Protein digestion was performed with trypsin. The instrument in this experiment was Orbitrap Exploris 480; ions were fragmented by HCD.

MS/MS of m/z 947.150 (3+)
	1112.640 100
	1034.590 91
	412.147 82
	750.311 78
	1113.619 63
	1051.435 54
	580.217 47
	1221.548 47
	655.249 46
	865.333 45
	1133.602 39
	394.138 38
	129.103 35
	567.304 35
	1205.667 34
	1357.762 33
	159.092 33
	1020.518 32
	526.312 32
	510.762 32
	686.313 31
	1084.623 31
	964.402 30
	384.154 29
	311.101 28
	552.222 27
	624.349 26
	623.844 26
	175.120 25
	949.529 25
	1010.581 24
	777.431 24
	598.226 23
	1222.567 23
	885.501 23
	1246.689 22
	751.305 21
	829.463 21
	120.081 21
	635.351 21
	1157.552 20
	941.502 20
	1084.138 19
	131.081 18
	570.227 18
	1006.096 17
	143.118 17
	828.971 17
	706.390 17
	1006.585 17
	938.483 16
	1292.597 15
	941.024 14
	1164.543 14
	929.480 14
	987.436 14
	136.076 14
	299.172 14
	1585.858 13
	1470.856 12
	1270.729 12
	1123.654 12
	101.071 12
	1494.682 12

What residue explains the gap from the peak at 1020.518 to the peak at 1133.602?
Difference 113.084, in line with leucine or isoleucine (L/I) (residue mass 113.084).

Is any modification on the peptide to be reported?
Yes, it has oxidation on M26.

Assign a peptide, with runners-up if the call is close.
GVHDLLAAGADLIVTTAGLSVDPDDM(ox)TR (firm)

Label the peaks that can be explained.
175.120 → y_1
750.311 → y_6
865.333 → y_7
964.402 → y_8
1051.435 → y_9
1164.543 → y_10
1221.548 → y_11
1292.597 → y_12
1494.682 → y_14
635.351 → b_6
706.390 → b_7
777.431 → b_8
1020.518 → b_11
510.762 → b_11++
1133.602 → b_12
567.304 → b_12++
1246.689 → b_13
623.844 → b_13++
686.313 → y_6-CH4SO
987.436 → y_9-CH4SO
1157.552 → y_11-CH4SO
829.463 → b_18-H2O++
129.103 → a_2
624.349 → b_13++ isotope

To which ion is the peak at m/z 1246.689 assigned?
m/z 1246.689 is labelled b_13, which refers to the first 13 residues (GVHDLLAAGADLI), charge 1+.